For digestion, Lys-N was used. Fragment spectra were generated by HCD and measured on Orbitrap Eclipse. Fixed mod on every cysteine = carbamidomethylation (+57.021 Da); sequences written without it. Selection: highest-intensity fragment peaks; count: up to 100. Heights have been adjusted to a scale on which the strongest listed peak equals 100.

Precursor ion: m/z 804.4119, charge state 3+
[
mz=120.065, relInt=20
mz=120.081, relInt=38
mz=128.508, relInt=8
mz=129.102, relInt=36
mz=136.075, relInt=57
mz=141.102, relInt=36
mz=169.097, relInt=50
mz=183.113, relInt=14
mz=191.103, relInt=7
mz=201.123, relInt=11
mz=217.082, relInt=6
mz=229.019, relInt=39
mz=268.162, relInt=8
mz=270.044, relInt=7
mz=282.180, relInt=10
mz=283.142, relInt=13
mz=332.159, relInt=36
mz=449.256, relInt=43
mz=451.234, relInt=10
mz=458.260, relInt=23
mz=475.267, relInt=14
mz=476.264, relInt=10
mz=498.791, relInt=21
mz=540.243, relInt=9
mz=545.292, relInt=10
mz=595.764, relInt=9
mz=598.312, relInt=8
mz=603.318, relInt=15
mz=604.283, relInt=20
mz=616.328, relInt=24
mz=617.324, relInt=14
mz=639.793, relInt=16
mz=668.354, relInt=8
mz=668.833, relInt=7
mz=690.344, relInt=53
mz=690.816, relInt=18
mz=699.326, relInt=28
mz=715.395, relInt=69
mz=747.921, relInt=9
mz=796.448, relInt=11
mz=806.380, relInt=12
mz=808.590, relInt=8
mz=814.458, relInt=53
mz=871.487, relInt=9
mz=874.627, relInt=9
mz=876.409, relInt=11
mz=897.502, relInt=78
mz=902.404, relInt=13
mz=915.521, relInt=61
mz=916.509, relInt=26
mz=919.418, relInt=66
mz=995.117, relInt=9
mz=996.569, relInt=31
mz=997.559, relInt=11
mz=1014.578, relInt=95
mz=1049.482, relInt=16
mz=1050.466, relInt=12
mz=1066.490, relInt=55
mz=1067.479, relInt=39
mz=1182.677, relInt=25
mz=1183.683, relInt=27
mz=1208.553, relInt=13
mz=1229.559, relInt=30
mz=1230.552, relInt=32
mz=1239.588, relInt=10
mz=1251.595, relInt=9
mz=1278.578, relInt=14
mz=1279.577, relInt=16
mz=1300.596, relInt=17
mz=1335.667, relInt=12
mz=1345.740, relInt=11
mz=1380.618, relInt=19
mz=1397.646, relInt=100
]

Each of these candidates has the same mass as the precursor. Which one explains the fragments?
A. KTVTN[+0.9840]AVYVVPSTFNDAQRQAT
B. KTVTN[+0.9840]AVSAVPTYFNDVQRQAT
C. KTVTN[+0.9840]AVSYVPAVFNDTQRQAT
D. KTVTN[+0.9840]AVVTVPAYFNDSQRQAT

Option D.

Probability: 95%
Peaks accounted for:
mz,ion
120.065,y(1)
191.103,y(2)
475.267,y(4)
603.318,y(5)
690.344,y(6)
919.418,y(8)
1066.490,y(9)
1229.559,y(10)
1300.596,y(11)
1397.646,y(12)
699.326,y(12) 2+
545.292,b(5)
616.328,b(6)
715.395,b(7)
814.458,b(8)
915.521,b(9)
458.260,b(9) 2+
1014.578,b(10)
1182.677,b(12)
1345.740,b(13)
902.404,y(8)-NH3
1049.482,y(9)-NH3
1380.618,y(12)-NH3
690.816,y(12)-NH3 2+
598.312,b(6)-H2O
796.448,b(8)-H2O
897.502,b(9)-H2O
449.256,b(9)-H2O 2+
996.569,b(10)-H2O
997.559,b(10)-NH3
498.791,b(10)-H2O 2+
141.102,internal PA-CO
169.097,internal PA
183.113,internal TV-H2O
201.123,internal TV
217.082,internal TN[+0.9840]
332.159,internal PAY
120.081,imm F
136.075,imm Y
1183.683,b(12) M+1
1230.552,y(10) M+1